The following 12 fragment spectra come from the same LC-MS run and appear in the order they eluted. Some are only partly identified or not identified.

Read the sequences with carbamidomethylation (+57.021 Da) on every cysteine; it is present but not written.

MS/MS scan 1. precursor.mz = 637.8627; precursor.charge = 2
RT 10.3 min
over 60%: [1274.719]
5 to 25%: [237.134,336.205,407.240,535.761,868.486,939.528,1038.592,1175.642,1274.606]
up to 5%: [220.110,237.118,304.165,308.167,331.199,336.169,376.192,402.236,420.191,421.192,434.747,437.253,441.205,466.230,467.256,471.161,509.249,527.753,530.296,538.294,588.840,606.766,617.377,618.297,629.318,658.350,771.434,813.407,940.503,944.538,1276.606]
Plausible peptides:
* VHVAPLQQAPSK - 99%
Intensity explained: 75%
Bond coverage: 9 of 11
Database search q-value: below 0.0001
Precursor neutral mass: 1273.711 Da
Order taken from the database: P10-K12
Identified fragments: y3 +PSK (331.199) | y4 +A (402.236) | y5 +Q (530.296) | y6 +Q (658.350) | y7 +L (771.434) | y8 +P (868.486) | y8 2+ (434.747) | y9 +A (939.528) | y10 +V (1038.592) | y11 +H (1175.642) | b2 +VH (237.134) | b3 +V (336.205) | b4 +A (407.240) | b6 +PL (617.377) | b8 2+ +QQ (437.253) | b9 +A (944.538) | p (1274.719)

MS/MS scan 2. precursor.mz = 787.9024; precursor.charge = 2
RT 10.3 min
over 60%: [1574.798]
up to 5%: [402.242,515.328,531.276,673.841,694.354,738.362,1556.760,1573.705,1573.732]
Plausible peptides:
* VEGLDAHNHSIQVR - 55%
* VEGLDAHNHSLQVR - 30%
Mass alone cannot separate the I and L versions.
Precursor neutral mass: 1573.790 Da
Identified fragments, assuming the first: y3 +QVR (402.242) | y4 +I (515.328) | y9 2+ (531.276) | y12 2+ +GLD (673.841) | y13 2+ +E (738.362)

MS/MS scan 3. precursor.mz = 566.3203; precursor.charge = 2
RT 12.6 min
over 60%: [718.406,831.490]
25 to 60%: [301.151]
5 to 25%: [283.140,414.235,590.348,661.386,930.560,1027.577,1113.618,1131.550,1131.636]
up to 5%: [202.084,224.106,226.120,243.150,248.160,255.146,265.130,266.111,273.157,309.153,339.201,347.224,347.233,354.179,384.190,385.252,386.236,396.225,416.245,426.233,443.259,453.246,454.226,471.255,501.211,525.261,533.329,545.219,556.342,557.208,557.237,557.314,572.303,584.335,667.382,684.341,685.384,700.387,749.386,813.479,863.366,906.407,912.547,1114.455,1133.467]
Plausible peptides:
* NSVIGAGSVVTK - 99%
Intensity explained: 80%
Bond coverage: 8 of 11
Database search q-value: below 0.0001
Precursor neutral mass: 1130.626 Da
Order taken from the database: N1-S2, S8-V9, T11-K12
Identified fragments: y2 +TK (248.160) | y3 +V (347.233) | y5 +SV (533.329) | y6 +G (590.348) | y7 +A (661.386) | y8 +G (718.406) | y9 +I (831.490) | y9 2+ (416.245) | y10 +V (930.560) | b2 +NS (202.084) | b3 +V (301.151) | b4 +I (414.235) | b5 +G (471.255) | y8-H2O (700.387) | y9-H2O (813.479) | y10-H2O (912.547) | b3-H2O (283.140) | b4-H2O (396.225) | b5-H2O (453.246) | b5-NH3 (454.226) | b6-NH3 (525.261) | a3 (273.157) | a5 (443.259) | p-H2O 2+ (557.314) | p (1131.636)

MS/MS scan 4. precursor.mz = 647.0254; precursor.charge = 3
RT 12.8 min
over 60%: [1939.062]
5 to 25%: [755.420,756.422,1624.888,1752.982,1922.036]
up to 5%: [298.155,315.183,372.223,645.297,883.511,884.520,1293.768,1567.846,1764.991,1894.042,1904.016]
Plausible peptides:
* WKDSQPLTVKPSSLPQK - 90%
Intensity explained: 82%
Bond coverage: 6 of 16
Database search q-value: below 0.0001
Precursor neutral mass: 1938.054 Da
Order taken from the database: D3-Q5, P6-V9, P11-L14, P15-K17
Identified fragments: y3 +PQK (372.223) | y7 (756.422) | y8 +K (884.520) | y15 (1624.888) | y16 +K (1752.982) | b2 +WK (315.183) | b5 +DSQ (645.297) | b14 (1567.846) | b2-NH3 (298.155) | p (1939.062)

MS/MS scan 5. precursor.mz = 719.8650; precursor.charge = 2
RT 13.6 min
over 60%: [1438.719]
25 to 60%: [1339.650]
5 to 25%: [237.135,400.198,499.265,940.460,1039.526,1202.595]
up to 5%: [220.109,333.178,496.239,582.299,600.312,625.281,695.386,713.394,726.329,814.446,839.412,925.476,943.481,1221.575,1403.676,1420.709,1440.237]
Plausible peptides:
* VHYVTLTEYDAK - 99%
Intensity explained: 96%
Bond coverage: 10 of 11
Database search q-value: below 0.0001
Precursor neutral mass: 1437.715 Da
Order taken from the database: A11-K12
Identified fragments: y3 +DAK (333.178) | y4 +Y (496.239) | y5 +E (625.281) | y6 +T (726.329) | y7 +L (839.412) | y8 +T (940.460) | y9 +V (1039.526) | y10 +Y (1202.595) | y11 +H (1339.650) | b2 +VH (237.135) | b3 +Y (400.198) | b4 +V (499.265) | b5 +T (600.312) | b6 +L (713.394) | b7 +T (814.446) | b8 +E (943.481) | b10 +YD (1221.575) | b5-H2O (582.299) | b6-H2O (695.386) | b8-H2O (925.476) | p (1438.719)

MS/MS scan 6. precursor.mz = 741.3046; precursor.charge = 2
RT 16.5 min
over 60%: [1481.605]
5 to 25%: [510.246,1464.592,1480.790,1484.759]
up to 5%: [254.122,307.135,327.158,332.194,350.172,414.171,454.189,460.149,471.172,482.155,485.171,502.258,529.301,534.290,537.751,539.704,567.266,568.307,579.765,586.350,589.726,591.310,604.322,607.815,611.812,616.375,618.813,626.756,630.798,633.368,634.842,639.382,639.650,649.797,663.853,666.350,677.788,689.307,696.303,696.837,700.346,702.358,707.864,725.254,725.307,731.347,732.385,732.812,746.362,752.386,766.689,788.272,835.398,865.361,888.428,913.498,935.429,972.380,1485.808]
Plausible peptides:
* HSCNNIMDGFMR - 60%
Precursor neutral mass: 1480.595 Da
Identified fragments: y4 (510.246) | b8 (972.380) | p (1481.605)

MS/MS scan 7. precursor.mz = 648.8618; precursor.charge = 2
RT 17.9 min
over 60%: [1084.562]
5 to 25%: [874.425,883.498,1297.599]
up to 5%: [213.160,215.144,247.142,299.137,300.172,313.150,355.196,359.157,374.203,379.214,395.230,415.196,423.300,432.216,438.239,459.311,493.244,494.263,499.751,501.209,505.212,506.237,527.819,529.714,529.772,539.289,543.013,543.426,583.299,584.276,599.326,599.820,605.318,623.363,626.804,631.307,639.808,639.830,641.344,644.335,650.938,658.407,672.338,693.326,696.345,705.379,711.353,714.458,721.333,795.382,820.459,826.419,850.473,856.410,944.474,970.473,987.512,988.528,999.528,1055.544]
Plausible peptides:
* VLPIYQSTTFK - 99%
Intensity explained: 57%
Bond coverage: 7 of 10
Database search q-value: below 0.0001
Precursor neutral mass: 1295.709 Da
Order taken from the database: S7-T8, T9-K11
Identified fragments: y3 +TFK (395.230) | y5 +ST (583.299) | y6 +Q (711.353) | y7 +Y (874.425) | y8 +I (987.512) | y8 2+ (494.263) | y9 +P (1084.562) | y10 2+ +L (599.326) | b2 +VL (213.160) | b4 +PI (423.300) | y7-H2O (856.410) | y8-NH3 (970.473) | internal PIY (374.203)

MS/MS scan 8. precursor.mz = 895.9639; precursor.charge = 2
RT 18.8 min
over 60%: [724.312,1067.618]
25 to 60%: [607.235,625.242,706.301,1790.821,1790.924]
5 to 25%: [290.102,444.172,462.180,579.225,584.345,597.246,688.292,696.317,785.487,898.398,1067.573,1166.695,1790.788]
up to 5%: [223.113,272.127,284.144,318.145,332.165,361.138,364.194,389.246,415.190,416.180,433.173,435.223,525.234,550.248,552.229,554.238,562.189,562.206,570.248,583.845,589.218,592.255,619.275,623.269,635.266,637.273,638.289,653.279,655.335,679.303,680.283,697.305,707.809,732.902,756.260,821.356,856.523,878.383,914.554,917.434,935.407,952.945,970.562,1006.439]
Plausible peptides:
* SSDATYVPGGAPSIVTLR - 99%
Intensity explained: 74%
Bond coverage: 10 of 17
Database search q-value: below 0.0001
Precursor neutral mass: 1789.913 Da
Order taken from the database: S1-D3, P12-V15, T16-R18
Identified fragments: y3 +TLR (389.246) | y7 (785.487) | y8 +A (856.523) | y10 +GG (970.562) | y11 +P (1067.618) | y12 +V (1166.695) | y12 2+ (583.845) | b3 +SSD (290.102) | b4 +A (361.138) | b5 +T (462.180) | b6 +Y (625.242) | b7 +V (724.312) | b8 +P (821.356) | b9 +G (878.383) | b10 +G (935.407) | b11 +A (1006.439) | b5-H2O (444.172) | b6-H2O (607.235) | b7-H2O (706.301) | a6 (597.246) | a7 (696.317) | p (1790.924) | internal ATYV (435.223)

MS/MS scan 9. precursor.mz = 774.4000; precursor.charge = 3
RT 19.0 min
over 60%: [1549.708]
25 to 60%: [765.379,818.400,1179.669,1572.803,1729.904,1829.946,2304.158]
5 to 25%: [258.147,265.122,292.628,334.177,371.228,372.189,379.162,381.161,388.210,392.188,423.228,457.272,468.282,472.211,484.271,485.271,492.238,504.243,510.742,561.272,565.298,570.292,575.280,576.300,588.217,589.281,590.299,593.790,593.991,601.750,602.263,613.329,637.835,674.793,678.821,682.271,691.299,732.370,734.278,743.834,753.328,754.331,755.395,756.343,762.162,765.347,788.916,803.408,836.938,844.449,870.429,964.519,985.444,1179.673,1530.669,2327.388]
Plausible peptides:
* TYNITGVPAM(ox)VVVDADGKELGR - 60%
Precursor neutral mass: 2320.178 Da
Identified fragments: y8 2+ (423.228) | y15 (1572.803) | y18 +TGV (1829.946) | b2 +TY (265.122) | b3 +N (379.162) | b5-H2O (575.280)

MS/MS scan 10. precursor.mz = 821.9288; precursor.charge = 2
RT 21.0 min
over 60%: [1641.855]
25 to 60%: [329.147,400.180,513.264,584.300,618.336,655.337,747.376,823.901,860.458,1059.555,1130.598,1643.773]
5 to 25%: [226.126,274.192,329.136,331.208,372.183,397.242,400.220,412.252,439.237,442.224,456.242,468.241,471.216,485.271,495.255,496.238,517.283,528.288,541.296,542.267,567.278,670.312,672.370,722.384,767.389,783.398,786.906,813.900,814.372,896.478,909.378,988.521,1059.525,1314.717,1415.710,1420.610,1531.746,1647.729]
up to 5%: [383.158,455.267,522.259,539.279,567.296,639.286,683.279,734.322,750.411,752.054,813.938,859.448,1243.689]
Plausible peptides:
* AQEALAAQLETWGVR - 99%
Intensity explained: 54%
Bond coverage: 12 of 14
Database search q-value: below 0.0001
Precursor neutral mass: 1641.843 Da
Order taken from the database: A1-Q2, V14-R15
Identified fragments: y2 +VR (274.192) | y3 +G (331.208) | y4 +W (517.283) | y5 +T (618.336) | y6 +E (747.376) | y7 +L (860.458) | y8 +Q (988.521) | y9 +A (1059.555) | y10 +A (1130.598) | y11 +L (1243.689) | y12 +A (1314.717) | y13 2+ +E (722.384) | b3 +AQE (329.147) | b4 +A (400.180) | b5 +L (513.264) | b6 +A (584.300) | b7 +A (655.337) | b8 +Q (783.398) | b9 +L (896.478) | b4-NH3 (383.158) | b5-H2O (495.255) | b5-NH3 (496.238) | b6-NH3 (567.278) | a5 (485.271)

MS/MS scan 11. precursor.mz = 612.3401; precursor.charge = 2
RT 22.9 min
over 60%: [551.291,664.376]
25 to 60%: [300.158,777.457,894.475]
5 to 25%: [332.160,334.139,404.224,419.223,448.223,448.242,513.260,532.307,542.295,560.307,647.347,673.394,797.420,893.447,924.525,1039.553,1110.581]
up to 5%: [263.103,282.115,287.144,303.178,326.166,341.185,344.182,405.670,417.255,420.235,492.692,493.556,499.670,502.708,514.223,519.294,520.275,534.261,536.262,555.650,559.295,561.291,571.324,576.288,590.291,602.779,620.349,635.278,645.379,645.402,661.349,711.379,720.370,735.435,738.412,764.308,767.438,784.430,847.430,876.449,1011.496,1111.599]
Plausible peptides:
* LADFILFTQR - 99%
Intensity explained: 65%
Bond coverage: 8 of 9
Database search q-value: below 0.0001
Precursor neutral mass: 1222.666 Da
Order taken from the database: Q9-R10
Identified fragments: y2 +QR (303.178) | y3 +T (404.224) | y4 +F (551.291) | y5 +L (664.376) | y6 +I (777.457) | y7 +F (924.525) | y8 +D (1039.553) | y8 2+ (520.275) | y9 +A (1110.581) | b3 +LAD (300.158) | b5 +FI (560.307) | b6 +L (673.394) | y4-NH3 (534.261) | y5-NH3 (647.347) | b5-H2O (542.295) | a5 (532.307) | internal DF (263.103) | internal ADF (334.139)

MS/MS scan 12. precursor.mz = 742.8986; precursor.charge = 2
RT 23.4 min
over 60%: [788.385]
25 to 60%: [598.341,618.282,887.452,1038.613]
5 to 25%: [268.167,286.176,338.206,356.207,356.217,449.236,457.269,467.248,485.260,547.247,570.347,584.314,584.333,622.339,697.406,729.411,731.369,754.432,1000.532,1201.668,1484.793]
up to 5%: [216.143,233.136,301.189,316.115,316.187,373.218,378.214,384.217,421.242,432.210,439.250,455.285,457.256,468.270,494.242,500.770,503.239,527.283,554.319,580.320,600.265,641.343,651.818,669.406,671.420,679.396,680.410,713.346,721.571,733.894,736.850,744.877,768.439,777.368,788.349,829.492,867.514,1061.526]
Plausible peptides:
* ELLELVGLADAADR - 99%
Intensity explained: 65%
Bond coverage: 8 of 13
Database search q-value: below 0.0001
Precursor neutral mass: 1483.783 Da
Order taken from the database: E1-L3, A11-R14
Identified fragments: y4 (432.210) | y5 +D (547.247) | y6 +A (618.282) | y7 +L (731.369) | y8 +G (788.385) | y9 +V (887.452) | y10 +L (1000.532) | y10 2+ (500.770) | b3 +ELL (356.217) | b4 +E (485.260) | b5 +L (598.341) | b6 +V (697.406) | b7 +G (754.432) | b8 +L (867.514) | y6-H2O (600.265) | y7-H2O (713.346) | b3-H2O (338.206) | b4-H2O (467.248) | b6-H2O (679.396) | a5 (570.347) | p-H2O 2+ (733.894) | p (1484.793) | internal LELV (455.285)

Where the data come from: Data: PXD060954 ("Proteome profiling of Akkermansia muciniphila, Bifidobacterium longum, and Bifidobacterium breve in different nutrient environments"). The sample derives from Akkermansia muciniphila ATCC BAA-835. Cell pellets lysed in 8 M urea, reduced, FASP alkylation and trypsin digestion, C18 ZipTip desalting; nanoElute C18 (25 cm Aurora) separation on a timsTOF Pro in positive DDA-PASEF mode; spectral counting (NSAF) quantification. Sample details: strain: ATCC BAA-835; treatment: monoculture; medium: BHI base medium; material: cell pellet; time: 24 h. Proteolysis: trypsin. Instrument used: timsTOF Pro.